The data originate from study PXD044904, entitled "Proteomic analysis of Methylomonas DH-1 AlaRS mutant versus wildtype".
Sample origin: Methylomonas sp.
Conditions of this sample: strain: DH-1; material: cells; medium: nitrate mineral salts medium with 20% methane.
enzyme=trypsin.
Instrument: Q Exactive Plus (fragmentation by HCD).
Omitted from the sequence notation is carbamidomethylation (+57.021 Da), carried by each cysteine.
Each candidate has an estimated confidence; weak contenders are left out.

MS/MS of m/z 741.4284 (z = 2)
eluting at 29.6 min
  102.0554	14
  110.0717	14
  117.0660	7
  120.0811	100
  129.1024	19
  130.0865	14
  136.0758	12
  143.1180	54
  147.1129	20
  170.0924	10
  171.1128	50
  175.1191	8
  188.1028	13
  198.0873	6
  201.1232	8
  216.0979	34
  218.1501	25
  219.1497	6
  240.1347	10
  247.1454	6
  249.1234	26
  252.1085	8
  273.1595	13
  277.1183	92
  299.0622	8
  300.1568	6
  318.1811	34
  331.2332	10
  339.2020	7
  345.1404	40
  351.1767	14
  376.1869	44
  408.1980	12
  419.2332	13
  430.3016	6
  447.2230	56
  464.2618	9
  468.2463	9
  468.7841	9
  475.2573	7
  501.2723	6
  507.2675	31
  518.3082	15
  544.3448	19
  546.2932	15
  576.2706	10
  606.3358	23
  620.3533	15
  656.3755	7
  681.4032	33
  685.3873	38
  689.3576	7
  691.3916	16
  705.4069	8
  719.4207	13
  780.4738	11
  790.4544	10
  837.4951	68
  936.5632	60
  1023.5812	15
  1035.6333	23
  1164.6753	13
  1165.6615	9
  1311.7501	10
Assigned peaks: y1 at 147.11, y2 at 218.15, y3 at 331.23, y4 at 430.30, y5 at 544.34, y6 at 681.40, y7 at 780.47, y8 at 837.50, y9 at 936.56, y9++ at 468.78, y10 at 1035.63, y11 at 1164.68, y12 at 1311.75, y12++ at 656.38, b2 at 171.11, b3 at 318.18, b4 at 447.22, b5 at 546.29, y1-H2O at 129.10, y1-NH3 at 130.09, y2-NH3 at 201.12, a2 at 143.12, int. VF-CO at 219.15, int. VF at 247.15, int. FE-CO at 249.12, int. HN at 252.11, int. FE at 277.12, int. VHN at 351.18, int. VFE at 376.19, int. GVHN at 408.20, int. HNVL at 464.26, int. VFEV at 475.26, E immonium at 102.06, H immonium at 110.07, F immonium at 120.08
Best hit: AVFEVVGVHNVLAK (prob. 99%)
Molecular formula: C69H112N18O18 | Theoretical neutral mass: 1480.8402 Da | Share of listed intensity explained: 69% | Cleavages seen: 12 of 13 | Observed mass: 1480.842 Da